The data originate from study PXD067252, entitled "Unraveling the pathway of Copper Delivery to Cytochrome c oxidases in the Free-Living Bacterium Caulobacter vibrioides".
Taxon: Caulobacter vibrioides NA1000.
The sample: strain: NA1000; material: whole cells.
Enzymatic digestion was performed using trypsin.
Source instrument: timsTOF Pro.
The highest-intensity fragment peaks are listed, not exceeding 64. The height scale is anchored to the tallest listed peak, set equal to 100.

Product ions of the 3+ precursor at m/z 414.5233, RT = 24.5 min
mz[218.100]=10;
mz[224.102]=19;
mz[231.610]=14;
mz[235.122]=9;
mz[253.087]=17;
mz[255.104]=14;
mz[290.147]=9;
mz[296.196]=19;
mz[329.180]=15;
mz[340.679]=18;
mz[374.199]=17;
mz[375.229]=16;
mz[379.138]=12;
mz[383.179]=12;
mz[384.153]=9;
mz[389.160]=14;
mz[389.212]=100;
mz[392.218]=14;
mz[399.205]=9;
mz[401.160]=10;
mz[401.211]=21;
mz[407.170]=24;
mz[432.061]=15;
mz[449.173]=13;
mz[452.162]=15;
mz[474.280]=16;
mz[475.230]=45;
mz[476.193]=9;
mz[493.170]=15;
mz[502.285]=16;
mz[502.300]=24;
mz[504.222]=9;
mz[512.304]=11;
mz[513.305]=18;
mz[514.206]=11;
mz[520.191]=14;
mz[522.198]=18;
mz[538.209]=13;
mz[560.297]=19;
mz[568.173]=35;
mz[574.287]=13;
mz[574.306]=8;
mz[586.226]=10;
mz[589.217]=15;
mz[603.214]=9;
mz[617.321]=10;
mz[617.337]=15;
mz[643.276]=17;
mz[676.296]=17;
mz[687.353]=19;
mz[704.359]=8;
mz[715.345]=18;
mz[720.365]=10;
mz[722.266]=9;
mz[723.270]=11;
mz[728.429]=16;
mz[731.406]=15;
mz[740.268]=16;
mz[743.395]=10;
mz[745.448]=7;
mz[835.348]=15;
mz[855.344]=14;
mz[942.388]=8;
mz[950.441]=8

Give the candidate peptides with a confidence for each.
GPHDMSDLVDR
Chance of being right: 0.99
Close rivals: none close

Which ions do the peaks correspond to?
- y2, 290.15
- y3, 389.21
- y4, 502.30
- y5, 617.32
- y6, 704.36
- b4, 407.17
- b5, 538.21
- b7, 740.27
- b4-H2O, 389.16
- b8-H2O, 835.35

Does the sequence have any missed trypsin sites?
None present.

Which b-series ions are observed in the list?
b4, b5 and b7.